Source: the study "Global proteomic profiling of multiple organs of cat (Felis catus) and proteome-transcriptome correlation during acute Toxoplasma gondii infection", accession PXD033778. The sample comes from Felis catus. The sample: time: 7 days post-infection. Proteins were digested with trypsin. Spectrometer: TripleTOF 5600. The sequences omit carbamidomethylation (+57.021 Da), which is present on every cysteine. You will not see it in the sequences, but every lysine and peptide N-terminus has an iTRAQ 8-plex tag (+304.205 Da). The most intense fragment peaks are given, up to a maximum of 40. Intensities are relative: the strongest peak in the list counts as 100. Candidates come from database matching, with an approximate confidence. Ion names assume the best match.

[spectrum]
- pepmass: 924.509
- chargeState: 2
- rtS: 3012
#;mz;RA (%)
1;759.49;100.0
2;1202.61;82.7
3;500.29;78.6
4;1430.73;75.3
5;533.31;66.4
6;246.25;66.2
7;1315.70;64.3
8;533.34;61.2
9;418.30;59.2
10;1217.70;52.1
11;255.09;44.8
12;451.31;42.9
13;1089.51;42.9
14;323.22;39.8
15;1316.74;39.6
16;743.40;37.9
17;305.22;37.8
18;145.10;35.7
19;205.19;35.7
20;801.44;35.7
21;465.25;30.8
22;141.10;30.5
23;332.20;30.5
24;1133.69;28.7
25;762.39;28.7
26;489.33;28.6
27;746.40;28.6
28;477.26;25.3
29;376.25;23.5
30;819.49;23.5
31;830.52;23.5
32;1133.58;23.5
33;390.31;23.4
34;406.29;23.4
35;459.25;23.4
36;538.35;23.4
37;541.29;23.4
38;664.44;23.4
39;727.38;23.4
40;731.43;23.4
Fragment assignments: 759.49 = b4, 1202.61 = y10, 500.29 = y4, 1430.73 = y12, 1315.70 = y11, 418.30 = b1, 1217.70 = b8, 1089.51 = y9, 305.22 = tag ion, 830.52 = b5, 390.31 = a1
Match: LDLIAQQMMPEVR
Probability correct: 99%
Explained intensity: 40% | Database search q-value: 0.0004 | From protein: ATPase H+ transporting V1 subunit E1 (ATP6V1E1, A0ABI7Z0R8) | Location: 200-212 | Protein's organism: Felis catus | Stretches of unproven order: Q6-M8, P10-R13